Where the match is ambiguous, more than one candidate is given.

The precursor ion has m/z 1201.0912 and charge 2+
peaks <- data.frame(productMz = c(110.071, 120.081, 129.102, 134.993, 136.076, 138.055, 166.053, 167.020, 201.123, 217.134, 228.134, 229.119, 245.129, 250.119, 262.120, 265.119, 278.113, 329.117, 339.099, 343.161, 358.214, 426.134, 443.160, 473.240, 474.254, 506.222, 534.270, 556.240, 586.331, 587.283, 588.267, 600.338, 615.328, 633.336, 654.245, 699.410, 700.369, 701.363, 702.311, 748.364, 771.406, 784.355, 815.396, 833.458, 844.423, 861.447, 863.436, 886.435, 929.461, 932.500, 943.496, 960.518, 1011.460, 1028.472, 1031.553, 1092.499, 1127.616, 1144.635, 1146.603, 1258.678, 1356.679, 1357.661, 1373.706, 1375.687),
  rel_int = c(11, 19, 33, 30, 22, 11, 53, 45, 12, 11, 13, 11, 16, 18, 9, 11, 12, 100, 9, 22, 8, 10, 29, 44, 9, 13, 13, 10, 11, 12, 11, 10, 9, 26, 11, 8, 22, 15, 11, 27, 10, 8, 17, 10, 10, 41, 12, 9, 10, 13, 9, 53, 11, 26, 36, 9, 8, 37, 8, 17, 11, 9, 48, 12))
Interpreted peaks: 329.117 -> y(2) | 166.053 -> y(1) | 960.518 -> b(9) | 1373.706 -> b(13) | 473.240 -> int. DPFI | 861.447 -> b(8) | 1144.635 -> b(11) | 1031.553 -> b(10) | 443.160 -> y(3) | 748.364 -> b(7) | 633.336 -> b(6) | 1028.472 -> y(8) | 700.369 -> int. PFIDLN | 136.076 -> immonium Y | 343.161 -> int. IND | 120.081 -> immonium F | 250.119 -> int. NY-CO | 1258.678 -> b(12) | 245.129 -> int. PF | 228.134 -> int. IN | 534.270 -> b(5) | 506.222 -> int. DLNY | 201.123 -> int. DI-CO | 278.113 -> int. NY | 229.119 -> int. DI | 217.134 -> int. PF-CO | 654.245 -> y(5)-NH3 | 1356.679 -> b(13)-NH3 | 265.119 -> y(2)-CH4SO | 556.240 -> y(4) | 426.134 -> y(3)-NH3 | 844.423 -> b(8)-NH3 | 943.496 -> b(9)-NH3 | 262.120 -> b(2) | 615.328 -> b(6)-H2O | 358.214 -> int. PFI | 784.355 -> y(6) | 1127.616 -> b(11)-NH3
Best hit: FNSGKVDIVAINDPFIDLNYM(ox)
Confidence: 99%
Modified residues: oxidation on M21 | Elemental formula: C109H165N25O34S | Bonds covered: 15 of 20 | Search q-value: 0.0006 | Protein: Glyceraldehyde-3-phosphate dehydrogenase (GAPDH, P04406) | Protein positions: 23-43

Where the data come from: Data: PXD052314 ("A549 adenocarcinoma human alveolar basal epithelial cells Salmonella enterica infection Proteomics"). Organisms in this study: Escherichia coli and Homo sapiens. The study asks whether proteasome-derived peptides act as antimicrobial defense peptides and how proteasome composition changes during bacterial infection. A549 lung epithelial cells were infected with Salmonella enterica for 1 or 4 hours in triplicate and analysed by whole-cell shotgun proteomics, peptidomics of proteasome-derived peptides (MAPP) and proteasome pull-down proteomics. Sample details: strain: A549; material: cells. Enzyme: none (no digestion step). Peptides were fragmented with HCD and the spectra were recorded on Orbitrap Exploris 480.